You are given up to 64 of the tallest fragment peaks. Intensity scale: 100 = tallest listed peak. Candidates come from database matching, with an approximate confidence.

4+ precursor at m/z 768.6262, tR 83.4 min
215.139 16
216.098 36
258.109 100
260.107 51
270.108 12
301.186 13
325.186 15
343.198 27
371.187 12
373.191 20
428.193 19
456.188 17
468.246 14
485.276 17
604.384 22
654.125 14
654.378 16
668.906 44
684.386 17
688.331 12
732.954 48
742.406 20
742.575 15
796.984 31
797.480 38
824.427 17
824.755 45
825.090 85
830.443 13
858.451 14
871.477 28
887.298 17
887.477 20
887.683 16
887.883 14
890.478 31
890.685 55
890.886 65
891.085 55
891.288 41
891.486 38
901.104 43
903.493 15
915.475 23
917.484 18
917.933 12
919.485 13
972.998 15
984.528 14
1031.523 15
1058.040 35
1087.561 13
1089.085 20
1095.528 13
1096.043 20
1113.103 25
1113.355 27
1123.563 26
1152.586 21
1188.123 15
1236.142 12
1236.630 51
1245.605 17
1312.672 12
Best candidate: ADAIPDGWMGLDNGPEATKEIQAALKECK [0.90]
PTMs: none
Theoretical neutral mass: 3070.4740 Da
Mass error: +0.6 ppm
Explained intensity: 17%
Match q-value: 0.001
Order not shown by the fragments: A1-A3, D6-W8, G10-D12, G14-I21, Q22-K29
Peak assignments:
b3 258.109
y25+++ 901.104
y20++ 1058.040
y8 890.478
y21++ 1123.563
y17++ 915.475
b5 468.246
y16++ 858.451

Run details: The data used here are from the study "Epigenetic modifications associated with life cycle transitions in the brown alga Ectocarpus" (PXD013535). The origin of the sample is Ectocarpus siliculosus. Experimental condition: strain: Ec32; material: histones from isolated nuclei; extract: acid-extracted histones, SDS-PAGE gel band, protease digest. Digest: trypsin. The peptide ions were fragmented by HCD; the mass spectrometer was Q Exactive HF-X.